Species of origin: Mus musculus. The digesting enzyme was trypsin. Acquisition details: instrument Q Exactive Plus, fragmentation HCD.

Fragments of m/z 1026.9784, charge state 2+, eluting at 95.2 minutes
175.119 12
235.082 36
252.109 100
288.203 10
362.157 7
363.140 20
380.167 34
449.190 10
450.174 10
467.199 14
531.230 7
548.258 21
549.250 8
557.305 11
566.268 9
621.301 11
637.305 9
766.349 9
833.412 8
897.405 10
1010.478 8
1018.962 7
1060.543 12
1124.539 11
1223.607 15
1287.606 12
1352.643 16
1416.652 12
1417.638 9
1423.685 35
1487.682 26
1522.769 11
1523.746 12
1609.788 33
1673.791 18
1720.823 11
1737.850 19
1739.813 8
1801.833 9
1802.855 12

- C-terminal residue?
  R, that is, arginine.

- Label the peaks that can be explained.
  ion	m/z
y1 +R	175.119
y2 +L	288.203
y5 +GM[+15.9949]E	621.301
y7 +FE	897.405
y9 +NI	1124.539
y10 +Y	1287.606
y11 +E	1416.652
y12 +A	1487.682
y14 +SV	1673.791
y15 +Q	1801.833
b2 +NH	252.109
b3 +Q	380.167
b4 +S	467.199
b5 +V	566.268
b6 +A	637.305
b7 +E	766.349
y5-CH4SO	557.305
y7-CH4SO	833.412
y9-CH4SO	1060.543
y10-CH4SO	1223.607
y11-CH4SO	1352.643
y12-CH4SO	1423.685
y14-CH4SO	1609.788
y15-CH4SO	1737.850
b2-NH3	235.082
b3-H2O	362.157
b3-NH3	363.140
b4-H2O	449.190
b4-NH3	450.174
b5-H2O	548.258

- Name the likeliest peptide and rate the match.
  NHQSVAEYNIFEGM[+15.9949]ELR
Reliability: almost certain, 99%

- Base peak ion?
  Ion: b2. m/z: 252.109. Corresponds to the first 2 residues (NH), charge 1+.

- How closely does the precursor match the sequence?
  The theoretical value, m/z 1026.9758, yields a relative error of +2.5 ppm.

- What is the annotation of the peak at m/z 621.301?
  Ion: y5. m/z: 621.301. Corresponds to the last 5 residues (GMELR), charge 1+.